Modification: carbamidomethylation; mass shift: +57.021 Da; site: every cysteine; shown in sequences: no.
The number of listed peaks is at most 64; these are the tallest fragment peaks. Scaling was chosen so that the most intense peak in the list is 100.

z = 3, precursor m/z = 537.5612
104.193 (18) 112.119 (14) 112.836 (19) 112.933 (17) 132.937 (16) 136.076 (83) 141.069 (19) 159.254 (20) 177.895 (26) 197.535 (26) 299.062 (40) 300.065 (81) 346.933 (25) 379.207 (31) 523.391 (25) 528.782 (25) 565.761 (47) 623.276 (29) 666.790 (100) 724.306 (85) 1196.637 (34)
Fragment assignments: 136.08 is Imm-Y, 379.21 is y6++, 565.76 is y9++, 623.28 is y10++, 666.79 is y11++, 724.31 is y12++
Ranking:
- YDSDEEDEERPAR, probability 0.90
Theoretical neutral mass: 1609.6492 Da | Backbone bonds with an ion: 5 of 12 | Protein: DNA replication licensing factor MCM2 (MCM2, P49736) | Observed mass: 1609.662 Da | Cleavage: one end was not made by the enzyme

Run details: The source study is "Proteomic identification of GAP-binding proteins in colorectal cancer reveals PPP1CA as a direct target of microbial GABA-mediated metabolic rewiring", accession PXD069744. Material from Homo sapiens was analysed. Sample details: strain: RKO; material: cell lysate; health: colorectal cancer; treatment: glyceraldehyde 3-phosphate. The protease used was trypsin. MS2 spectra: HCD, acquired on Orbitrap Fusion Lumos.